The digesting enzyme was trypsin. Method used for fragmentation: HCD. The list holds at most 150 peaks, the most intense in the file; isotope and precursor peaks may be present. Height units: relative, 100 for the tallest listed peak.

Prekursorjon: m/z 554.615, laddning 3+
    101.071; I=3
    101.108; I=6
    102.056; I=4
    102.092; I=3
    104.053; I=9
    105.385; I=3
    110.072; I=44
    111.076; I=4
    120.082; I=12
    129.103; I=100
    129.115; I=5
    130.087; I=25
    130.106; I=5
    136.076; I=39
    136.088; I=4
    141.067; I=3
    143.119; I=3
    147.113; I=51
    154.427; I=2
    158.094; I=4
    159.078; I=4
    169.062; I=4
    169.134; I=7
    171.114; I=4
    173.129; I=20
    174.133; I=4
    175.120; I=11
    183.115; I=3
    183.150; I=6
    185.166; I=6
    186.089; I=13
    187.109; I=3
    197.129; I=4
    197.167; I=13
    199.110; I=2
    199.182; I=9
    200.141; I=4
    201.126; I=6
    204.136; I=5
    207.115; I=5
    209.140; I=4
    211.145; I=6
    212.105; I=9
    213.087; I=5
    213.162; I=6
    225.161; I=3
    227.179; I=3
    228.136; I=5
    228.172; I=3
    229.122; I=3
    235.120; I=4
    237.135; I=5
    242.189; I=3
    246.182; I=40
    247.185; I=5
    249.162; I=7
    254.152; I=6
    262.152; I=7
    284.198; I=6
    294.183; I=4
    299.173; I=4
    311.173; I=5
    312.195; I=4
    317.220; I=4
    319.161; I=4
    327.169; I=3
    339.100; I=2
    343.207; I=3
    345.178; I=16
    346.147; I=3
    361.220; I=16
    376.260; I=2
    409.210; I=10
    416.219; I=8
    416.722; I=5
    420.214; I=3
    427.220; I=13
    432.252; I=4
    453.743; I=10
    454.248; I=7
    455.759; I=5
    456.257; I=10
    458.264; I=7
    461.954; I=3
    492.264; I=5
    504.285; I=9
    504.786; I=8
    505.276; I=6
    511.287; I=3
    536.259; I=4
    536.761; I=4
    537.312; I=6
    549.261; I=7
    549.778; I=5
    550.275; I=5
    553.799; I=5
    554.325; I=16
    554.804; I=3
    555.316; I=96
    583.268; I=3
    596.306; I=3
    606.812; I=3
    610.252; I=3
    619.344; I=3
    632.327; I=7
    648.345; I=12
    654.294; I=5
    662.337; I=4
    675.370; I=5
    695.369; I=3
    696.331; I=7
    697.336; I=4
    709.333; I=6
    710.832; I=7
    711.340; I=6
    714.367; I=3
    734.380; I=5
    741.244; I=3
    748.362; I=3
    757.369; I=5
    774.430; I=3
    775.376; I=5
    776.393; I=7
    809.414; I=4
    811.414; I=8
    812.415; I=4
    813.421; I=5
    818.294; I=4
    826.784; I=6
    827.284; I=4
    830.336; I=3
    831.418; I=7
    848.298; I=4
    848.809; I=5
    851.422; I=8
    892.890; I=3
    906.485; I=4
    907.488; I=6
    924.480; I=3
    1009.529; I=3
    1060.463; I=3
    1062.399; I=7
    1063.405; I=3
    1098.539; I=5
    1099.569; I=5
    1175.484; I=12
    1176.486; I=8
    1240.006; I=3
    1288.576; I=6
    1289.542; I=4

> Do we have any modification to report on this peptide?
No, none.

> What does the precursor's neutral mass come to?
1660.823 Da; that is (m/z − 1.00728) times 3.

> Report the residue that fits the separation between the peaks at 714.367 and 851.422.
Measured gap 137.055 versus residue mass 137.059: a match to histidine (H).

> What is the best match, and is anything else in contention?
KILDEDHYGMVDVK (0.99)

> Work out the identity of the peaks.
y1-H2O+ = 129.103; y1+ = 147.113; imm H = 110.072; y2+ = 246.182; imm Y = 136.076; y1-NH3+ = 130.087; y10-NH3+ = 1175.484; y6+ = 648.345; imm M = 104.053; b7+ = 851.422; y7+ = 811.414; y10-NH3+ isotope = 1176.486; parent++ = 831.418; b3-H2O++ = 169.134; y12++ = 710.832; y12++ isotope = 711.340; a1+ = 101.108; y1-H2O+ isotope = 130.106; y2+ isotope = 247.185; y11++ = 654.294; b9++ = 536.259; imm E = 102.056; imm H isotope = 111.076; b9++ isotope = 536.761; y11-H2O+ = 1289.542; y7+ isotope = 812.415; b2-NH3+ = 225.161; y2-H2O+ = 228.172; b6+ = 714.367; b2+ = 242.189; internal MVD = 346.147; y3-H2O+ = 343.207

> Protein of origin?
Lon protease homolog, mitochondrial (PIM1, P36775), residues 594 to 607.

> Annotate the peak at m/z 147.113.
m/z 147.113 is y1+: the last residue (K), charge 1+.

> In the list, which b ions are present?
b2, b6, b7 and b9.

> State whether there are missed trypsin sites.
Yes, 1; the enzyme did not cut after K1.